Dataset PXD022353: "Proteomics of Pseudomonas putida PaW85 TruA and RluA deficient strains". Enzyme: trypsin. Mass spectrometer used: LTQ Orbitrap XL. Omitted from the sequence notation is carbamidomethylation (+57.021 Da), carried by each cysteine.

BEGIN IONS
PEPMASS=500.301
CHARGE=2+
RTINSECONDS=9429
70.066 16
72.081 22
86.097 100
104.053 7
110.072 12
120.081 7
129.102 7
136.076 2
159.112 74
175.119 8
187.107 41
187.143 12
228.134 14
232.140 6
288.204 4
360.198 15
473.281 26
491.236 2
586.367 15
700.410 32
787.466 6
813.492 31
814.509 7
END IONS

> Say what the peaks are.
y1 (175.119); y2 (232.140); y3 (360.198); y4 (473.281); y5 (586.367); y6 (700.410); y7 (813.492); b2 (187.107); a2 (159.112); int. LN (228.134); immonium V (72.081); immonium L/I (86.097)

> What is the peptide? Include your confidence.
- SVLNLLQGR (0.99)

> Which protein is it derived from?
RND efflux transporter, outer membrane protein (PP_3582, Q88GY3), residues 463 to 471.